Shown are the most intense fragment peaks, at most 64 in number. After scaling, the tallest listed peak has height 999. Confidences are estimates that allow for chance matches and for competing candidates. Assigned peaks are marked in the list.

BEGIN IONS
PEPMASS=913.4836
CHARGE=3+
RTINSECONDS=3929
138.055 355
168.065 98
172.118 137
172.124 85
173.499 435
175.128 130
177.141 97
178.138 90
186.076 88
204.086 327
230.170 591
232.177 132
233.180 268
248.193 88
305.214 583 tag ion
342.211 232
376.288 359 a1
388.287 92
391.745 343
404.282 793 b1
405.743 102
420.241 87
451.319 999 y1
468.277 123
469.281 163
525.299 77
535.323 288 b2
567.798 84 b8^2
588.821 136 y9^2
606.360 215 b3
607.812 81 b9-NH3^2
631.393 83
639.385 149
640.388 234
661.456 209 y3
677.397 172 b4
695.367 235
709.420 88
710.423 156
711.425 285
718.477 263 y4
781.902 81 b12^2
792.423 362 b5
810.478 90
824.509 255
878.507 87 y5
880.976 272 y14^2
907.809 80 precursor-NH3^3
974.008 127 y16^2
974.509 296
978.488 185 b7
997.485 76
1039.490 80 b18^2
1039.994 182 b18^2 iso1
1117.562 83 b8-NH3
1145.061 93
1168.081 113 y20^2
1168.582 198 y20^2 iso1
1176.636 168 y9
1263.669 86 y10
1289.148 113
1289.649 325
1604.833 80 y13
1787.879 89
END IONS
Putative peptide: [+304.2071]-VMAADADRPMLSPGGSC[+57.0215]GPIK[+304.2071]
Posterior probability: 99%
Calculated mass: 2737.4211 Da; Precursor error: +2.9 ppm; Share of listed intensity explained: 49%; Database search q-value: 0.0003; Protein match: General transcription factor II-I (Gtf2i, Q5U2Y1); Position in protein: 199-219; Protein's organism: Rattus norvegicus

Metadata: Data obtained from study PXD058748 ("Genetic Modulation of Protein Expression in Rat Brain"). Sample source (organism): Rattus norvegicus. Experimental condition: material: whole brain. Enzyme: trypsin. Spectra from Orbitrap Fusion, fragmentation method HCD.